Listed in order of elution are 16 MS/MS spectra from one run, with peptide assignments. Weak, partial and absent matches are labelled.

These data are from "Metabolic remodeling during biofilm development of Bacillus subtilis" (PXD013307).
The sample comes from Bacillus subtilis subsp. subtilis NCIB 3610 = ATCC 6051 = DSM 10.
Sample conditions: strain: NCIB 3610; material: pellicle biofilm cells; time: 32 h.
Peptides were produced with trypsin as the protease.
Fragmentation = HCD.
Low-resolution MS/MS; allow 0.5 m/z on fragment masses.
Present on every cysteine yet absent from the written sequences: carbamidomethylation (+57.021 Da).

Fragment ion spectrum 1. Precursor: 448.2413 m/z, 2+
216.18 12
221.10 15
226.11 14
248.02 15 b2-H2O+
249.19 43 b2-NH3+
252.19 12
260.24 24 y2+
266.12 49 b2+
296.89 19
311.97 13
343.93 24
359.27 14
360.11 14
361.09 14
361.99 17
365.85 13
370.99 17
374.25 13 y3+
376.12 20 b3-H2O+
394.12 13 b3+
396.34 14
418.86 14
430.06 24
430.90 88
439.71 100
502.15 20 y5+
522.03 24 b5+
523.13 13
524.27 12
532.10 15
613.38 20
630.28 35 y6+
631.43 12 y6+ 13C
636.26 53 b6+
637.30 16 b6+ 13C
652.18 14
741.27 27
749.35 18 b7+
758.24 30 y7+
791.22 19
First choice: HQQGANLK
Certainty: high
Modifications: none
Error: +1.0 ppm
From protein: Uncharacterized protein YfhE (yfhE, O31573)
Precursor neutral mass: 894.468 Da
Order taken from the database: G4-A5

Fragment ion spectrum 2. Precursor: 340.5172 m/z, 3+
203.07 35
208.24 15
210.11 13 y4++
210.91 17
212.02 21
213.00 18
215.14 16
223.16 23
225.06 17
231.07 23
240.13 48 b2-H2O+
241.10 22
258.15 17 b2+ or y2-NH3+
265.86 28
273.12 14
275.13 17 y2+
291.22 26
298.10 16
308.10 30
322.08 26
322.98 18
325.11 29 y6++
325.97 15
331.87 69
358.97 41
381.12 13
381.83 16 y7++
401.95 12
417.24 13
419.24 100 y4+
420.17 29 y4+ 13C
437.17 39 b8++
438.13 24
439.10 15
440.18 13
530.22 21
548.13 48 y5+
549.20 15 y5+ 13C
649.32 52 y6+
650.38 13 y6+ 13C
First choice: EQLTESGKK
Certainty: high
Modifications: none
Error: +0.3 ppm
From protein: RNA polymerase sigma factor SigA (sigA, P06224)
Precursor neutral mass: 1018.530 Da
Order taken from the database: E1-Q2, S6-G7

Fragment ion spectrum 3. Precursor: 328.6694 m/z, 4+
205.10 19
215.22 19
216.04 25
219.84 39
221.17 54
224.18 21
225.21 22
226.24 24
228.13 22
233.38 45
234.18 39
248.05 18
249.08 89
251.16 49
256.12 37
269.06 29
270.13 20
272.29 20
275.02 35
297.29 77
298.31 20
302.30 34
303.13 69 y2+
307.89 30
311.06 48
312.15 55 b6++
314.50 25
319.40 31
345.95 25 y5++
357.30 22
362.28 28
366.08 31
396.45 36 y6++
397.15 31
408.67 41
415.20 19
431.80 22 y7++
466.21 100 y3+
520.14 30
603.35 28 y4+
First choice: AQHLATSHYQR
Certainty: high
Modifications: none
Error: +0.4 ppm
From protein: Uncharacterized protein YvbT (yvbT, O32254)
Precursor neutral mass: 1310.648 Da
Order taken from the database: A1-L4, Q10-R11

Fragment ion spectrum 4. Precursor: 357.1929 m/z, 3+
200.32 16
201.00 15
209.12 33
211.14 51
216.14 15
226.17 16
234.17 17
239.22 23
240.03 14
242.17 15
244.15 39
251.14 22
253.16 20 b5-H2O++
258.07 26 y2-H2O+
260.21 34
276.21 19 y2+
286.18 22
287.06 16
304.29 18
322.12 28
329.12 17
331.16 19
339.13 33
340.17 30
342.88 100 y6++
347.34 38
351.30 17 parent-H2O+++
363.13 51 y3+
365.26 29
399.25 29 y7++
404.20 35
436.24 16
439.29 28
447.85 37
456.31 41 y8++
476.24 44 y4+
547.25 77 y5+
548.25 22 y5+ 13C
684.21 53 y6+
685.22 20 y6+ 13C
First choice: GTNLHALSEK
Certainty: high
Modifications: none
Error: +0.5 ppm
From protein: Putative oligopeptide transport ATP-binding protein YkfD (ykfD, C0SP98)
Precursor neutral mass: 1068.557 Da
Order taken from the database: G1-T2, E9-K10

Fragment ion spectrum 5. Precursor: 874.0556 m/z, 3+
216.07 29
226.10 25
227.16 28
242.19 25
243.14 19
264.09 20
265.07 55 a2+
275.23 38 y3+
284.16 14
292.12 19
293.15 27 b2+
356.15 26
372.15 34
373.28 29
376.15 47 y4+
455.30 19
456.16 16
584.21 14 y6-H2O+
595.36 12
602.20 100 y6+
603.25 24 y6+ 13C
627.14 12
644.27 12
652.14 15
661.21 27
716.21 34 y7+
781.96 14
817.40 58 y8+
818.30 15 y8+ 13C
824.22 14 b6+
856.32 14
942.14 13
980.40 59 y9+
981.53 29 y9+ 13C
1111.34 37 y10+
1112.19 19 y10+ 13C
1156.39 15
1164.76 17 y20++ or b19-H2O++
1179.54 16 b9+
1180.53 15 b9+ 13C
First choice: YENNFREPEGICMYTNPETGAK
Certainty: fairly high
Modifications: only the fixed ones
Error: +3.0 ppm
From protein: Putative major teichoic acid biosynthesis protein C (tagC, P27622)
Precursor neutral mass: 2619.145 Da
Order taken from the database: Y1-E2, N3-R6, E7-E9, G10-C12, P17-E18, G20-K22

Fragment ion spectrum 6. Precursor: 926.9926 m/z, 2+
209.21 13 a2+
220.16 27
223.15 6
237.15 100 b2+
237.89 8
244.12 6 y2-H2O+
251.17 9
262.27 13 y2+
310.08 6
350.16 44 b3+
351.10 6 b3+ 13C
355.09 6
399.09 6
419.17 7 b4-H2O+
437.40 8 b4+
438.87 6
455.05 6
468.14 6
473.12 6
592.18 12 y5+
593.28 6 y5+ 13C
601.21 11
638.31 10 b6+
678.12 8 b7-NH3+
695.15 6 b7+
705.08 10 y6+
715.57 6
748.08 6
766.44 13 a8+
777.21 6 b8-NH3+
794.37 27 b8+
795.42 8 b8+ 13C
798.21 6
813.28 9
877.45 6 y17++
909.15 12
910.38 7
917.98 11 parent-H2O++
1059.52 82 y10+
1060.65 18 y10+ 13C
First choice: VHISNSGVPSAVIGICSR
Certainty: high
Modifications: only the fixed ones
Error: +4.4 ppm
From protein: Putative aminopeptidase YtoP (ytoP, O34924)
Precursor neutral mass: 1851.971 Da
Order taken from the database: N5-S6, P9-V12, G14-C16, S17-R18

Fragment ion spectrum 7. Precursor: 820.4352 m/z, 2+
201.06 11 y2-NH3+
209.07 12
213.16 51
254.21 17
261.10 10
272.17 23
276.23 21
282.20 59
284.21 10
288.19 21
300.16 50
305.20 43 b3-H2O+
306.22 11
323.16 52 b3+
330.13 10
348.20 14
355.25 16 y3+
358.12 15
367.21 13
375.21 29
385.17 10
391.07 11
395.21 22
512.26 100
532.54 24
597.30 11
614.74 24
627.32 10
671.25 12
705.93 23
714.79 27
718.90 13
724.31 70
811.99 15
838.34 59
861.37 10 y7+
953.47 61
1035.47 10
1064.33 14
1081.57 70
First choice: NAHPLFVYLTEHAK
Certainty: low
Precursor neutral mass: 1638.856 Da

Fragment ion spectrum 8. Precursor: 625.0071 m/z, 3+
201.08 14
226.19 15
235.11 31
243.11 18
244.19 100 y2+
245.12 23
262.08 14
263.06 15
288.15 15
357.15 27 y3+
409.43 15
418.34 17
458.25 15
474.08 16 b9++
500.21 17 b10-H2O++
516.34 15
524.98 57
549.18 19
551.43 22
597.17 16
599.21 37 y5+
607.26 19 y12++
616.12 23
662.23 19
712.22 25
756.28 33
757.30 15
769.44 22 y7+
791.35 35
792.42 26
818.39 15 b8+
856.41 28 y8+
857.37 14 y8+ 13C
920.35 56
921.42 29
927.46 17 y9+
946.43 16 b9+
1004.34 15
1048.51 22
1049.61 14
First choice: ASFKPETGQASGILEIPK
Certainty: high
Modifications: none
Error: +0.1 ppm
From protein: Sortase D (srtD, P54603)
Precursor neutral mass: 1871.999 Da
Order taken from the database: A1-E6, T7-G8, G12-I13, L14-E15, P17-K18

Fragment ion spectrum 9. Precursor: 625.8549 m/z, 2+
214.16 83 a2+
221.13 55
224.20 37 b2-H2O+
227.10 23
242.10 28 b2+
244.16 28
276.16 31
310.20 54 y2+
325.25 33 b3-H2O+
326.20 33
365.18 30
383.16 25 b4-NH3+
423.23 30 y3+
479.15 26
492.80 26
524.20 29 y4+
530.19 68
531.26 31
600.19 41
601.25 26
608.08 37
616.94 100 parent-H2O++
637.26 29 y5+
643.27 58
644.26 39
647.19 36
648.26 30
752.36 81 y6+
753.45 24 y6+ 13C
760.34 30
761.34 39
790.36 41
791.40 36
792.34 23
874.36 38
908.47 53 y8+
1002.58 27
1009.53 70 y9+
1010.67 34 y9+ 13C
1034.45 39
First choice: QLTGVDLTLYK
Certainty: high
Modifications: none
Error: +2.8 ppm
From protein: Chemotaxis protein methyltransferase (cheR, P31105)
Precursor neutral mass: 1249.695 Da
Order taken from the database: Q1-L2, G4-V5, Y10-K11

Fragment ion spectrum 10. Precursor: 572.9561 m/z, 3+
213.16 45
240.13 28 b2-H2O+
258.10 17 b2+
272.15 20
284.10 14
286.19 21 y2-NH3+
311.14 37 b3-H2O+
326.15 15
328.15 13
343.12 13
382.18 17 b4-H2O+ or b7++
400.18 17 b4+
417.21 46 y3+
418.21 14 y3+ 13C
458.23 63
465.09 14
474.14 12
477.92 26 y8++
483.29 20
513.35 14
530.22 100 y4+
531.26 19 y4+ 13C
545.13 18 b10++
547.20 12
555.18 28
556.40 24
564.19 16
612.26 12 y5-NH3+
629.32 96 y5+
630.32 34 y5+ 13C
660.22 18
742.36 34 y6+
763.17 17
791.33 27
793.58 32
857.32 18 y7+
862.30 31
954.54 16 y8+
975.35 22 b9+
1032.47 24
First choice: EQAATFDPDIVLNQR
Certainty: high
Modifications: none
Error: -0.8 ppm
From protein: Ferredoxin--NADP reductase 1 (ycgT, O31475)
Precursor neutral mass: 1715.846 Da
Order taken from the database: E1-Q2, T5-D7, N13-R15

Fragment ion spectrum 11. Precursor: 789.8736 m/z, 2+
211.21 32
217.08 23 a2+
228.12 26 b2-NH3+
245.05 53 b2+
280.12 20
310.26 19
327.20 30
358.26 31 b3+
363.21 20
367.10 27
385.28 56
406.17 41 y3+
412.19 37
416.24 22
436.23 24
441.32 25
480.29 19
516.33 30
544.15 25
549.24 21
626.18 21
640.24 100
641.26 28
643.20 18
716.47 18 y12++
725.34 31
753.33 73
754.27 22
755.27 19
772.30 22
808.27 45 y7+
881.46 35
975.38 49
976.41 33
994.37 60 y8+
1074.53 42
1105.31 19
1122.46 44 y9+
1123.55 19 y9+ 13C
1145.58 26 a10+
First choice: FPIVQWSAEDACR
Certainty: high
Modifications: only the fixed ones
Error: +1.9 ppm
From protein: 2-isopropylmalate synthase (leuA, P94565)
Precursor neutral mass: 1577.733 Da
Order taken from the database: S7-D10, A11-R13

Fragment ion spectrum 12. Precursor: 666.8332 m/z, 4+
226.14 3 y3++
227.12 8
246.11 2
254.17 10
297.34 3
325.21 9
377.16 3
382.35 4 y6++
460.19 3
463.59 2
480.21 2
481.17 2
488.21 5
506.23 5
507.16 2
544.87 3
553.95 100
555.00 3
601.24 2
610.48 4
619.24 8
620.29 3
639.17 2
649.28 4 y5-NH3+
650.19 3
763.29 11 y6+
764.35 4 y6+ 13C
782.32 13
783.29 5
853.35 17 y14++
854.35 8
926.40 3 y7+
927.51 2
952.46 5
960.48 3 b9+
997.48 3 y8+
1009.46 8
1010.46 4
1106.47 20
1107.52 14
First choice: IQHPVAAENVFGMCIAYPNTYIR
Certainty: fairly high
Modifications: only the fixed ones
Error: +1.8 ppm
From protein: Uncharacterized protein YfmG (yfmG, O34722)
Precursor neutral mass: 2663.304 Da
Order taken from the database: I1-N9, V10-I15, P18-T20, Y21-R23

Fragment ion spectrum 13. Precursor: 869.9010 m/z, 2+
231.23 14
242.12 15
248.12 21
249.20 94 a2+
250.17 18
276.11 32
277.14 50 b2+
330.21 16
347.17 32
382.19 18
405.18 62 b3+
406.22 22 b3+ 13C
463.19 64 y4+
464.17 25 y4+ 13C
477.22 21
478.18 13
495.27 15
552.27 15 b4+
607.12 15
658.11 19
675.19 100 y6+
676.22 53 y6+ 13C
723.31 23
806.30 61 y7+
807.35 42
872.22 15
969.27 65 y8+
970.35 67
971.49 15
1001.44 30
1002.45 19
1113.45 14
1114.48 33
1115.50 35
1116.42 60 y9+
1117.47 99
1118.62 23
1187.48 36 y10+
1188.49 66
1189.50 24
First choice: YIQFAFYMPDNSSR
Certainty: high
Modifications: none
Error: +3.1 ppm
From protein: Uncharacterized protein YddJ (yddJ, P96647)
Precursor neutral mass: 1737.787 Da
Order taken from the database: Y1-I2, P9-D10, N11-R14

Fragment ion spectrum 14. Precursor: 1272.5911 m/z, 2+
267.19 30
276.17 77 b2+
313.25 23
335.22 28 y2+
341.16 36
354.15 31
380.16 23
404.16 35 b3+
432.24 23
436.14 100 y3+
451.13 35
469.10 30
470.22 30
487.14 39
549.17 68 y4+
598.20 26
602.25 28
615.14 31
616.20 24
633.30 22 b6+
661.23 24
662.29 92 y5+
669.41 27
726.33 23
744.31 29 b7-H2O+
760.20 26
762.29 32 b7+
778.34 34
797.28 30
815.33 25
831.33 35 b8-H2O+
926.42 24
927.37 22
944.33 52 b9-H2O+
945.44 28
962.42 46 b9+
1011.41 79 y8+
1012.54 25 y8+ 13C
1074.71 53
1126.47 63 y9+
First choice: FQQGTAESLPFPDDSFDIITCR
Certainty: high
Modifications: only the fixed ones
Error: +1.5 ppm
From protein: Uncharacterized methyltransferase YcgJ (ycgJ, O31474)
Precursor neutral mass: 2543.168 Da
Order taken from the database: F1-Q2, G4-A6, S8-L9, P10-D13, S15-D17, C21-R22

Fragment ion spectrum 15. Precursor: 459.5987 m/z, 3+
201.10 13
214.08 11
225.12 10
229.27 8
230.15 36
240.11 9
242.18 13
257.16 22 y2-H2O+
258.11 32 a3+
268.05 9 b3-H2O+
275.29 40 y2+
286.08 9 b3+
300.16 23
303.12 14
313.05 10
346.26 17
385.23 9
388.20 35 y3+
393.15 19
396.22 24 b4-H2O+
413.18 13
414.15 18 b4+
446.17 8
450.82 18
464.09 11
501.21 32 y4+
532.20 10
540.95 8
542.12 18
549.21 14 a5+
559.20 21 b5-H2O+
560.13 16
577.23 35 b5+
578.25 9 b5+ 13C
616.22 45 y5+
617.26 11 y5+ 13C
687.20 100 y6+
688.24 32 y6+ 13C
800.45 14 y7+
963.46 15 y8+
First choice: ALTQYIADLLQK
Certainty: high
Modifications: none
Error: +2.3 ppm
From protein: Putative sugar kinase YoaC (yoaC, O34861)
Precursor neutral mass: 1375.774 Da
Order taken from the database: A1-T3, Q11-K12

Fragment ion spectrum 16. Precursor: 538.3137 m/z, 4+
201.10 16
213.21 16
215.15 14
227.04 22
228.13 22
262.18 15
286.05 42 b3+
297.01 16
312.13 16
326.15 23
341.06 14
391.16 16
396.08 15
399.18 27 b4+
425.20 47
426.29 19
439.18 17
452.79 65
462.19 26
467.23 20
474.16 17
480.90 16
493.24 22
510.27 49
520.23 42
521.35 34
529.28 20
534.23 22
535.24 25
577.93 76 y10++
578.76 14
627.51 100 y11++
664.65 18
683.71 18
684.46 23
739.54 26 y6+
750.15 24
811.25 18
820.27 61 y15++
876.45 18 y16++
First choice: DAVLIGSQIVSSLQHIVSRK
Certainty: fairly high
Modifications: none
Error: +1.8 ppm
From protein: Putative amidohydrolase YhaA (yhaA, O07598)
Precursor neutral mass: 2149.226 Da
Order taken from the database: D1-V3, G6-I9, S11-Q14, H15-K20